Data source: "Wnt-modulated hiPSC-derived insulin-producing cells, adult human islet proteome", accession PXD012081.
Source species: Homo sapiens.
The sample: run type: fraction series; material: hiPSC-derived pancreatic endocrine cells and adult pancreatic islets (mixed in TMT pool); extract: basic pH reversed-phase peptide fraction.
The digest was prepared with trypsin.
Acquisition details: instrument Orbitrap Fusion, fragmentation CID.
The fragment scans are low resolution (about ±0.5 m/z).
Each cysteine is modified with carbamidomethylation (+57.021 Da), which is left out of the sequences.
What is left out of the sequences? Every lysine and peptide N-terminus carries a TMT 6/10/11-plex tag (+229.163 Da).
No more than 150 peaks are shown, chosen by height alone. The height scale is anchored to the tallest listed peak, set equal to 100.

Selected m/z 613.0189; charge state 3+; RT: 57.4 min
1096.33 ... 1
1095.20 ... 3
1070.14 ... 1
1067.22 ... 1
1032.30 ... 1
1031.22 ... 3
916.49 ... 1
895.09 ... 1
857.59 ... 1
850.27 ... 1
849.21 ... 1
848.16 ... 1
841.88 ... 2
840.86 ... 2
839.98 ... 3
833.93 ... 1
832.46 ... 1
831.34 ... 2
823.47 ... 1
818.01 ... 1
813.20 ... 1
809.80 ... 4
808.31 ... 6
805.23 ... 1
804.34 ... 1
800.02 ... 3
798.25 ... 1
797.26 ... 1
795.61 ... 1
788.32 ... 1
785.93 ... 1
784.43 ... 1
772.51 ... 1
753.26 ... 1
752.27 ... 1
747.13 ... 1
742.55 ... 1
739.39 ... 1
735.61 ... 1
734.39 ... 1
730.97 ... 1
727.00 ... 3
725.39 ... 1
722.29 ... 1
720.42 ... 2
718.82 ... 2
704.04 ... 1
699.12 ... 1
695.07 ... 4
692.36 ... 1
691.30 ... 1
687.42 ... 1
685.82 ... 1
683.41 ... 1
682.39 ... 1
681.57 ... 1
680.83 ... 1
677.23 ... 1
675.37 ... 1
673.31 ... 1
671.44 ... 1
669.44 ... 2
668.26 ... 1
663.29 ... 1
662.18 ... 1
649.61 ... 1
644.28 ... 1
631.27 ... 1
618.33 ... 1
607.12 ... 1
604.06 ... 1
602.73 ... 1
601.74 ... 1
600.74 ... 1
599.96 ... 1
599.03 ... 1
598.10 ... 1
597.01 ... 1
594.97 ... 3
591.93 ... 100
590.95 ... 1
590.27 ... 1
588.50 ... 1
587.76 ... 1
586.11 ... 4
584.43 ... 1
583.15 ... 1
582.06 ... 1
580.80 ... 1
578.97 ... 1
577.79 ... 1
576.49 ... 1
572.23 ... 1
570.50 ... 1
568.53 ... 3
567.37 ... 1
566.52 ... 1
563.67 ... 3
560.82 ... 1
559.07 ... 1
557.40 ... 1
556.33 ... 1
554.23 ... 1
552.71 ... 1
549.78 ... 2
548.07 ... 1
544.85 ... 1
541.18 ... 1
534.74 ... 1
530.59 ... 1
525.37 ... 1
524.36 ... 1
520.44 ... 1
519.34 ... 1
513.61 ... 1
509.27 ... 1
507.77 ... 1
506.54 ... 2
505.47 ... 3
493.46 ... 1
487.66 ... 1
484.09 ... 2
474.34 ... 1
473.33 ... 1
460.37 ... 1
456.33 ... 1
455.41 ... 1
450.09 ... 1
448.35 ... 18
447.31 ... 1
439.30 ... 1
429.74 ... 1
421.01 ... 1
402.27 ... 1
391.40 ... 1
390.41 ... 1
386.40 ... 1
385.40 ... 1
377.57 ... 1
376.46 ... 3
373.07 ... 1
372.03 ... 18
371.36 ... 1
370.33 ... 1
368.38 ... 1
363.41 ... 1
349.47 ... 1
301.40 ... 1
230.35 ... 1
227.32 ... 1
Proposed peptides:
- FSQM(+15.99)LQDKPLR - highly likely, 95%
Modifications: oxidation on M4
Monoisotopic mass: 1836.0333 Da
Protein match: Coiled-coil domain-containing protein 86 (CCDC86, Q9H6F5)
Organism: Homo sapiens
Neutral mass: 1836.035 Da
Ion assignments:
372.03 → y4^2+
727.00 → b8^2+